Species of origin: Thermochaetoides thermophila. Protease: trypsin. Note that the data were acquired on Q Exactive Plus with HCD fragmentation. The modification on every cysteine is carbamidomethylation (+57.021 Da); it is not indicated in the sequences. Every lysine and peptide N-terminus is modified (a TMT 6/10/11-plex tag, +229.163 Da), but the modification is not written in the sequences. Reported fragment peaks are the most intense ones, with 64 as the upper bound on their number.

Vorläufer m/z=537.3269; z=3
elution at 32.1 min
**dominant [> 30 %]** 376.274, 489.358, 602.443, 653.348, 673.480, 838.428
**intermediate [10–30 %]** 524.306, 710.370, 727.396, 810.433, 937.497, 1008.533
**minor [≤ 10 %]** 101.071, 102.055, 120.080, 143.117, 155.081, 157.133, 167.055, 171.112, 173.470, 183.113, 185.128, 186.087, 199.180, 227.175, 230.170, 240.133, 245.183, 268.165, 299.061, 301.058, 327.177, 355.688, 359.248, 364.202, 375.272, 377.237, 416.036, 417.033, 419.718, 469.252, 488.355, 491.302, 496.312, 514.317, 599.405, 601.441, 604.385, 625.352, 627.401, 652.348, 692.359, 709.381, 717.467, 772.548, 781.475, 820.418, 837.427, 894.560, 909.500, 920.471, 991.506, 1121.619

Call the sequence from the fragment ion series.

The precursor ion (m/z 537.3269, charge 3+) has a neutral mass of 1608.959 Da.

y ladder, starting at 19.018 for water plus a proton, read from the C-terminus:
y1 376.274: +357.256 = K(+229.16)
y2 489.358: +113.084 = L/I
y3 602.443: +113.085 = L/I
y4 673.480: +71.037 = A
y5 772.548: +99.068 = V
From the last y ion to the whole peptide (MH+): 837.42 = a gap, not read here

b series | from N-terminus | start H+ (1.007):
b1 377.237: +376.230 = F with the terminal +229.16
b2 524.306: +147.069 = F
b3 653.348: +129.042 = E
b4 710.370: +57.022 = G
b5 838.428: +128.058 = Q
b6 937.497: +99.069 = V
b7 1008.533: +71.036 = A
b8 1121.619: +113.086 = L/I
Step from the final b ion to the whole peptide (MH+ - H2O): 470.34 = a gap that could be K(+229.16) + L/I

The matched peptide reads FFEGQVALLK and has a calculated mass of 1608.965 Da. The steps do not tell L from I, so the letters chosen there are not shown by the ladders.

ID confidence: 0.99
Peak assignments:
101.071	imm. Q
102.055	imm. E
120.080	imm. F
143.117	int VA-28
157.133	int AL-28
171.112	int VA
185.128	int AL
186.087	int GQ
199.180	int LL-28
227.175	int LL
230.170	tag ion
245.183	y2(2+)
359.248	y1-17
376.274	y1
377.237	b1
489.358	y2
496.312	a2
524.306	b2
602.443	y3
625.352	a3
653.348	b3
673.480	y4
692.359	b4-18
710.370	b4
772.548	y5
810.433	a5
820.418	b5-18
838.428	b5
909.500	a6
920.471	b6-17
937.497	b6
991.506	b7-17
1008.533	b7
1121.619	b8